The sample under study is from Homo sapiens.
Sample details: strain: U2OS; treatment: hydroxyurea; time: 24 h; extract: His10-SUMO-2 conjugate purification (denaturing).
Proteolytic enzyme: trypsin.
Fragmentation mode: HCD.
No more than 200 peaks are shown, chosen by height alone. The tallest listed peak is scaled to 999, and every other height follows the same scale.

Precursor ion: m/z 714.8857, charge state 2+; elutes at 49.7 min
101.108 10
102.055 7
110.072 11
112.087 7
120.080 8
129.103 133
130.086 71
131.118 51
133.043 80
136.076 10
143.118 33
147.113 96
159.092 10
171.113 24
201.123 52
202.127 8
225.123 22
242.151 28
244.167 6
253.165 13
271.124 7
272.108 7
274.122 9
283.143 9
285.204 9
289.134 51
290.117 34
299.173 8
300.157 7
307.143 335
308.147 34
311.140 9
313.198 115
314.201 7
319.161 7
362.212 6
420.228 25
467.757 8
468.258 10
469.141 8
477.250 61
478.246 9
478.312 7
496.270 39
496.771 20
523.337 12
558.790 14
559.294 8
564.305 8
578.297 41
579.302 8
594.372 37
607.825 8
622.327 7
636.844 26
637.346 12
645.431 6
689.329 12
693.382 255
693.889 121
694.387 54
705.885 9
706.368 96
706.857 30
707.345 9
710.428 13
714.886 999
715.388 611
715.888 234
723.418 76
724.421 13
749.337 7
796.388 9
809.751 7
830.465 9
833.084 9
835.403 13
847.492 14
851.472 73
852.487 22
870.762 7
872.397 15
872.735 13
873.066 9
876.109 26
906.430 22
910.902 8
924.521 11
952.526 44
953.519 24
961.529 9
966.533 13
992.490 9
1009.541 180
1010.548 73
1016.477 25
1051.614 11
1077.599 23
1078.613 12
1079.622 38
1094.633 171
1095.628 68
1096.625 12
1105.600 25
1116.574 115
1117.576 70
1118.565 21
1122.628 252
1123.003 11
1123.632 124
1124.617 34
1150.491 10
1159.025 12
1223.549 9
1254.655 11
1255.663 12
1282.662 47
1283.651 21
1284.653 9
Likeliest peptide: (+43.01)-IRPIAEQTGIC(+57.02)K (99%)
Modified residues: carbamylation on the N-terminus and carbamidomethylation on C11 | Theoretical neutral mass: 1427.7555 Da | Species: Homo sapiens | Order not shown by the fragments: P3-I4
Annotated peaks: y1 = 147.113, y2 = 307.143, y3 = 420.228, y4 = 477.250, y5 = 578.297, y7 = 835.403, y8 = 906.430, y10 = 1116.574, y10++ = 558.790, y11++ = 636.844, b2 = 313.198, b4 = 523.337, b5 = 594.372, b6 = 723.418, b6++ = 362.212, b7 = 851.472, b8 = 952.526, b9 = 1009.541, b10 = 1122.628, b11 = 1282.662, y1-NH3 = 130.086, y2-H2O = 289.134, y2-NH3 = 290.117, y6-NH3 = 689.329, y11-H2O = 1254.655, y11-NH3 = 1255.663, b8-H2O++ = 467.757, b8-NH3++ = 468.258, b9-H2O++ = 496.270, b10-NH3 = 1105.600, a1 = 129.103, a2 = 285.204, a8 = 924.521, a10 = 1094.633, parent-H2O++ = 705.885, parent++ = 714.886, int GI-CO = 143.118, int GI = 171.113, int IC(+57.02) = 274.122, immonium K = 101.108, immonium E = 102.055, immonium R-NH3 = 112.087, immonium C(cam) = 133.043, y2 M+1 = 308.147, b2 M+1 = 314.201, b9-H2O++ M+1 = 496.771, y10++ M+1 = 559.294, y5 M+1 = 579.302, y11++ M+1 = 637.346, parent++ M+1 = 715.388, parent++ M+2 = 715.888, b6 M+1 = 724.421, b9 M+1 = 1010.548, a10 M+1 = 1095.628, a10 M+2 = 1096.625, y10 M+1 = 1117.576, b10 M+1 = 1123.632